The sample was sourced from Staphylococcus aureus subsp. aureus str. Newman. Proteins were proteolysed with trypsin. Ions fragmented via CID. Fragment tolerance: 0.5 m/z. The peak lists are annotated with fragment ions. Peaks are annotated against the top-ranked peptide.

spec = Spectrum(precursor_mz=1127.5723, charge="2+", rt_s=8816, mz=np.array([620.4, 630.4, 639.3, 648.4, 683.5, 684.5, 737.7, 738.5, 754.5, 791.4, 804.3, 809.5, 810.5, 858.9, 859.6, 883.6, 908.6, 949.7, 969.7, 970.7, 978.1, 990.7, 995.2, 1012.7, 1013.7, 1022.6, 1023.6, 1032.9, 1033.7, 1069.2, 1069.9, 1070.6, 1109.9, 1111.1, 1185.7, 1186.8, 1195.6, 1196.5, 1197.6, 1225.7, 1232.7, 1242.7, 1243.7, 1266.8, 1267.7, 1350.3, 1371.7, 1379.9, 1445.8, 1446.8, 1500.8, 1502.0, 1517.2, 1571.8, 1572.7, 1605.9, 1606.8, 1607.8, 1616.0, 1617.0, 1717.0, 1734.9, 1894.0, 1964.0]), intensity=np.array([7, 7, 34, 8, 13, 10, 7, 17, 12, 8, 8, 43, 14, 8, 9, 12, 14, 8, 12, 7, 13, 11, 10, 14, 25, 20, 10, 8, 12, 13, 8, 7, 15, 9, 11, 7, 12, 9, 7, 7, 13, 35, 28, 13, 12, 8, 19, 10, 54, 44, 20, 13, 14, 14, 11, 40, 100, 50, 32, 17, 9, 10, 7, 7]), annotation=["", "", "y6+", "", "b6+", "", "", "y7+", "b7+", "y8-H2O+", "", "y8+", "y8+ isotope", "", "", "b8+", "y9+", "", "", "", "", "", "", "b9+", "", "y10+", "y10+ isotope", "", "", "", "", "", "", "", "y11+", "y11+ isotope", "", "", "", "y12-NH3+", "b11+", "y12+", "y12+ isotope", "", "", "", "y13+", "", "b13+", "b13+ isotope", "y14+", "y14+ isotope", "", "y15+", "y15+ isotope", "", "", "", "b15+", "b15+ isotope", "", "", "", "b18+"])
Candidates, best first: {"[+57.0215]-SIALQLAEEGYNVAVNYAGSK": "leaning, 70%"}
Precursor neutral mass: 2253.130 Da